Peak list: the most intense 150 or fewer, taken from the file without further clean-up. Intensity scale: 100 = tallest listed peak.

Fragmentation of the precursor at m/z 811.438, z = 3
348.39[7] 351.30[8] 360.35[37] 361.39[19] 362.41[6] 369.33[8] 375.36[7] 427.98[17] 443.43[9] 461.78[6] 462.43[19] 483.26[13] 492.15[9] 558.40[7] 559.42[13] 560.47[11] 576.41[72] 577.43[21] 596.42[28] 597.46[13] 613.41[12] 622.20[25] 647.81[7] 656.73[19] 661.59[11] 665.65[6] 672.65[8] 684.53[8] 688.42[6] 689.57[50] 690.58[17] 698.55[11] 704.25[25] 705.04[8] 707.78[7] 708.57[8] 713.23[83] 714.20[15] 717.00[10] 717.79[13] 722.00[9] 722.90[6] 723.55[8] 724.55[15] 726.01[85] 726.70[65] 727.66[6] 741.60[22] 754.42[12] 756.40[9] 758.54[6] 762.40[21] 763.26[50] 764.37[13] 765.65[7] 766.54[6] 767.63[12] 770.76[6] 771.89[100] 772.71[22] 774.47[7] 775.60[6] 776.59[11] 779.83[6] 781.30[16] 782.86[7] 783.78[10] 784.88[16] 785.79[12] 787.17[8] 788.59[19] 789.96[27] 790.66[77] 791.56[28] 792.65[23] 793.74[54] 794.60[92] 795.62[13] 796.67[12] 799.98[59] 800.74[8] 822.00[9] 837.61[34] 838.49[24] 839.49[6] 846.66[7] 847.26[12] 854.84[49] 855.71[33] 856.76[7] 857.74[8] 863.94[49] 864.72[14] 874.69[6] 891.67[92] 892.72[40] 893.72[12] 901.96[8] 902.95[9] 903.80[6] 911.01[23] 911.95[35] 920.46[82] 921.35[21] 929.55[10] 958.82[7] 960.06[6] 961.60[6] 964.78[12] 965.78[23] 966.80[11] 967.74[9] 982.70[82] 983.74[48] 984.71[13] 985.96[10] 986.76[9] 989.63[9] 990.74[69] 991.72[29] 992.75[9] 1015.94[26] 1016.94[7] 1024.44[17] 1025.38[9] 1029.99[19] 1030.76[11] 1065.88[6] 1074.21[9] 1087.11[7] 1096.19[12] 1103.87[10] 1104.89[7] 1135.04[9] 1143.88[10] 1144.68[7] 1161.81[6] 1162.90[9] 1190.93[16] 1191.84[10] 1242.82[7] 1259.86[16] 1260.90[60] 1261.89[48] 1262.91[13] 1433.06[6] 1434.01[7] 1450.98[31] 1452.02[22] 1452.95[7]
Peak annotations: 375.36 = y3 +DLK | 462.43 = y4 +S | 576.41 = y5 +N | 689.57 = y6 +L | 790.66 = y7 +T | 891.67 = y8 +T | 990.74 = y9 +V | 1103.87 = y10 +L | 1190.93 = y11 +S | 1450.98 = y13 +PY | 726.01 = y13++ | 846.66 = y15++ +LQ | 1024.44 = y18++ +NLQ | 613.41 = b5 | 741.60 = b6 +Q | 982.70 = b8 +LQ | 1242.82 = b10 +PY | 622.20 = b10++ | 665.65 = b11++ +S | 722.00 = b12++ +L | 771.89 = b13++ +V | 1029.99 = b18++ | 1143.88 = b20++ +DL | 558.40 = y5-H2O | 559.42 = y5-NH3 | 874.69 = y8-NH3 | 369.33 = b3-NH3 | 723.55 = b6-H2O | 724.55 = b6-NH3 | 713.23 = b12-H2O++ | 920.46 = b16-H2O++ | 837.61 = b7-NH3 or y15-H2O++ | 577.43 = y5 iso1 | 690.58 = y6 iso1 | 791.56 = y7 iso1 | 892.72 = y8 iso1 | 983.74 = b8 iso1 | 991.72 = y9 iso1 | 1104.89 = y10 iso1 | 1191.84 = y11 iso1 | 1452.02 = y13 iso1
ID: [Carbamidomethyl]-QTVNLQLQPYSLVTTLNSDLK, 40%

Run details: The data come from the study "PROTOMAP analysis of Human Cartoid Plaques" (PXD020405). Organism of origin: Homo sapiens. Recorded for this sample: material: carotid atherosclerotic plaque tissue; clinical group: carotid atherosclerosis; method: SDS-PAGE in-gel tryptic digest, label-free LC-MS/MS; fraction: gel band 1. The proteins underwent trypsin digestion. Ion dissociation was performed by CID. Fragment m/z values are accurate only to about 0.5.